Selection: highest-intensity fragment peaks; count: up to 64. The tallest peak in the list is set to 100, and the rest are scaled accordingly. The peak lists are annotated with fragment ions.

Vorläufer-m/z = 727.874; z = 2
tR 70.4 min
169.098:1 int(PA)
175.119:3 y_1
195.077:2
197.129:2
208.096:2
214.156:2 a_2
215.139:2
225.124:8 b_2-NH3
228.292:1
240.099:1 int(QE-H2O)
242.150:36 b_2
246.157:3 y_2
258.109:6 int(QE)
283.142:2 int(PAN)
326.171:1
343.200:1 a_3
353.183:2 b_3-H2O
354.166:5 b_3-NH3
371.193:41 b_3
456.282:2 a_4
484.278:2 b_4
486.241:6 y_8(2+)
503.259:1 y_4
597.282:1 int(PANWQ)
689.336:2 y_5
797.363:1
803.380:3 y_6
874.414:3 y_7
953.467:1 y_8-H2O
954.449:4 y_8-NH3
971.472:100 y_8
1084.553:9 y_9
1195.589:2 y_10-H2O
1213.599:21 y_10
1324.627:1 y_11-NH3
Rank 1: LQEIPANWQEAR
Conf.: 99%
Calculated monoisotopic mass: 1453.7314 Da
Bond coverage: 9 of 11
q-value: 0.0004
Source protein: C-type lectin domain-containing protein (101736745, A0A8R2AI98)
Taxon: Bombyx mori
Observed mass: 1453.733 Da
Order not shown by the fragments: L1-Q2, Q9-E10

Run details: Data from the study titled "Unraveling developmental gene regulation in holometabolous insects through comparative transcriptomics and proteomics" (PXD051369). Biological source: Bombyx mori. Sample conditions: material: whole animal; time: pupa, day 3 post-pupation; stage: pupa. Protease for the digest: trypsin. For these measurements the instrument was Orbitrap Exploris 480 and fragmentation was done by HCD.